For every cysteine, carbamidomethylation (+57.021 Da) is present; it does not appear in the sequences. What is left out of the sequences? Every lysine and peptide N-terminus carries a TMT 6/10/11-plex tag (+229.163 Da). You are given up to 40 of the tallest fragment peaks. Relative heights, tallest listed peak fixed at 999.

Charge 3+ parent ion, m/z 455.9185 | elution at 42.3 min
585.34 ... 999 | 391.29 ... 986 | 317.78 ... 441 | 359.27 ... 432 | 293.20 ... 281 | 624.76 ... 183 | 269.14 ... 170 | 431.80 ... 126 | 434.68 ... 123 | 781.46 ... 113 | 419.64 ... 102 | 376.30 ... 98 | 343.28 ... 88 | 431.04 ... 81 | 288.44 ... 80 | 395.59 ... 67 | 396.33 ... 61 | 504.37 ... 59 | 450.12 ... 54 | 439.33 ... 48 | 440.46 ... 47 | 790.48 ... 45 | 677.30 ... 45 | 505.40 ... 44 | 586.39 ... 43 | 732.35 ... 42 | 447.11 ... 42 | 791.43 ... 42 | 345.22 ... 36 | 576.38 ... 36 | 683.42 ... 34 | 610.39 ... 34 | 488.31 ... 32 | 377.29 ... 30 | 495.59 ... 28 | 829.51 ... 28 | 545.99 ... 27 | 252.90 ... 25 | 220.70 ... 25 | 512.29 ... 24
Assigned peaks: y4 (488.31); y5 +P (585.34); y5^2 (293.20); y6 +M(ox) (732.35); y7 +P (829.51); y9^2 +PP (512.29); b1 +L (343.28); b3^2 +PP (269.14); b4^2 +P (317.78); b5 +M(ox) (781.46); b6-H2O^2 (431.04); y3 or b5^2 (391.29); y5 iso1 (586.39)
Candidates, best first:
1. LPPPM(ox)PPSER 99%
Calculated mass: 1364.7325 Da | Intensity explained: 63% | Bond coverage: 5 of 9 | Protein match: Calcium homeostasis endoplasmic reticulum protein (CHERP, Q8IWX8) | Residues whose order the peaks leave open: P7-R10

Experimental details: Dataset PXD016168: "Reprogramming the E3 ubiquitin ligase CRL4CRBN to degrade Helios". Taxon: Homo sapiens. Experimental condition: run type: fraction series; strain: Jurkat; material: cells; health: T-cell acute lymphoblastic leukemia cell line; time: 4 hours; tmt channels: vehicle (DMSO) x3, ALV1 1 µM, ALV2 1 µM; fraction: 17. The proteins had been digested by trypsin. Instrument: Orbitrap Fusion Lumos (fragmentation by CID). Low-resolution MS/MS; allow 0.5 m/z on fragment masses.